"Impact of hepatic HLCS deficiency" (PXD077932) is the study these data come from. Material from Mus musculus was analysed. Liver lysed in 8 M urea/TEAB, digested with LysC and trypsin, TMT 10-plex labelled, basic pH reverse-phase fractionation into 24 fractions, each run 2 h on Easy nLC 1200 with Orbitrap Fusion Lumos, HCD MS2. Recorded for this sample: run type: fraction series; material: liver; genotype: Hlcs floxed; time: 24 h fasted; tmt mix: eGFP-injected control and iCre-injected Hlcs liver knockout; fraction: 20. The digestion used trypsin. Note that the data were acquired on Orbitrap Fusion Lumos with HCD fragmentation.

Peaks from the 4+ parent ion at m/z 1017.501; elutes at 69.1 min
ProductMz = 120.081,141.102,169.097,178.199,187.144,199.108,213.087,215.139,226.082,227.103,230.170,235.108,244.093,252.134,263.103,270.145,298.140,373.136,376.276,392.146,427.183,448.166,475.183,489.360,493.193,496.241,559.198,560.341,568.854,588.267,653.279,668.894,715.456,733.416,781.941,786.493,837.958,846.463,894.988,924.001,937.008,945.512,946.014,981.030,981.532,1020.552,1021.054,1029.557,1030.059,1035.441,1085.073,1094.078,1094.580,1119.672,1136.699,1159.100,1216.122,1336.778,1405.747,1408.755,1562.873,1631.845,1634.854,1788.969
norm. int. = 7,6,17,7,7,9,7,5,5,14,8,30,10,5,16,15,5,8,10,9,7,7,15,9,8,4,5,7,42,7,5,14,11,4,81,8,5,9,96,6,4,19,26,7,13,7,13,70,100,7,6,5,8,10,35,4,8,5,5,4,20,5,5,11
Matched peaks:
376.276 → y1 +K[TMT6plex]
489.360 → y2 +L
715.456 → y4 +PE
786.493 → y5 +A
1136.699 → y8 +PPR
568.854 → y8^2+
1336.778 → y10 +AE
668.894 → y10^2+
733.416 → y11^2+ +E
1562.873 → y12 +P
781.941 → y12^2+
846.463 → y13^2+ +E
1788.969 → y14 +P
894.988 → y14^2+
945.512 → y15^2+ +T
981.030 → y16^2+ +A
1029.557 → y17^2+ +P
1094.078 → y18^2+ +E
263.103 → b2 +DF
392.146 → b3 +E
493.193 → b4 +T
1035.441 → b8
1119.672 → y8-NH3
560.341 → y8-NH3^2+
937.008 → y15-NH3^2+
1020.552 → y17-H2O^2+
1021.054 → y17-NH3^2+
1085.073 → y18-H2O^2+
475.183 → b4-H2O
588.267 → b5-H2O
235.108 → a2
141.102 → int. PA-CO
169.097 → int. PA
187.144 → int. TL-CO
199.108 → int. TP
215.139 → int. TL
226.082 → int. EN-H2O
227.103 → int. EP
244.093 → int. EN
252.134 → int. PAT-H2O
270.145 → int. PAT
298.140 → int. EPA
373.136 → int. NEE
427.183 → int. EEPA
448.166 → int. NWM[Oxidation]
496.241 → int. PATPE
653.279 → int. PEPEAE
120.081 → imm(F)
230.170 → cleaved tag
946.014 → y15^2+ iso1
981.532 → y16^2+ iso1
1030.059 → y17^2+ iso1
1094.580 → y18^2+ iso1
Candidate: DFETLENWM[Oxidation]LQTLNEEPATPEPEAEPPRAPELK[TMT6plex]
How sure: 99%
Modifications: oxidation on M9 and a TMT 6/10/11-plex tag on K33
Share of listed intensity explained: 94%
Backbone bonds with an ion: 18 of 32
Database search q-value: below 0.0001
Taxon: Mus musculus
Measured neutral mass: 4065.975 Da
Stretches of unproven order: D1-F2, L5-W8, M9-E15, A24-E25, P26-R28, P30-E31